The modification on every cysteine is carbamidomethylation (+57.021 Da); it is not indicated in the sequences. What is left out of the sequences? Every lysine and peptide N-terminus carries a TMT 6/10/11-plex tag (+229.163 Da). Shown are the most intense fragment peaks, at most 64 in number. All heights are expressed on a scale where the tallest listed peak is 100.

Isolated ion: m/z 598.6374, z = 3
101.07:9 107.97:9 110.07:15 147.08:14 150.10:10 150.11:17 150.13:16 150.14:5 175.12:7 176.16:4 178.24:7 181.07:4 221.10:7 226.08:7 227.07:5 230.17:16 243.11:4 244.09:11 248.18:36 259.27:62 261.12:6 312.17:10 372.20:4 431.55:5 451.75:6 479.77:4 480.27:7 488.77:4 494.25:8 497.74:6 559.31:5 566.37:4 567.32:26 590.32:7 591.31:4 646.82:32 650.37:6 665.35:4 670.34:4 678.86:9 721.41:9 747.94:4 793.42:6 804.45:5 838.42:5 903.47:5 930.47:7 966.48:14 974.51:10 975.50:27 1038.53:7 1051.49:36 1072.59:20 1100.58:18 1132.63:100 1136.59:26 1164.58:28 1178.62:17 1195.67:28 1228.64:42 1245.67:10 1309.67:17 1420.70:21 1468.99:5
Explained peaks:
* 147.08 = y1 +Q
* 261.12 = y2 +N
* 497.74 = b6^2
* 1051.49 = b7 +G
* 1164.58 = b8 +L
* 646.82 = b9^2 +Q
* 1420.70 = b10 +Q
* 243.11 = y2-H2O
* 244.09 = y2-NH3
* 793.42 = b5-CH4SO
* 930.47 = b6-CH4SO
* 1100.58 = b8-CH4SO
* 1228.64 = b9-CH4SO
* 1136.59 = a8
* 101.07 = imm Q
* 110.07 = imm H
* 230.17 = tag ion
Putative IDs:
  M[Oxidation]HNTQHGLQQLNQ | 98%
Chemical formula: C71[13C]4H121N24[15N]O24S
Calculated mass: 1792.8842 Da
Precursor error: +3.5 ppm
Share of listed intensity explained: 33%
Bonds covered: 7 of 12
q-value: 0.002
From protein: Uncharacterized protein YxeD (yxeD, P54943)
Protein positions: 1-13
Precursor neutral mass: 1792.890 Da
Order not shown by the fragments: M1-H6

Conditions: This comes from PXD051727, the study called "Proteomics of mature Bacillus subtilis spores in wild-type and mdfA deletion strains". The sample analysed here came from Bacillus subtilis PY79. Conditions of this sample: strain: PY79; material: mature spores; extract: high pH reversed-phase peptide fraction; fraction: 4. The protein sample was treated with trypsin for digestion. Acquisition instrument: Orbitrap Fusion.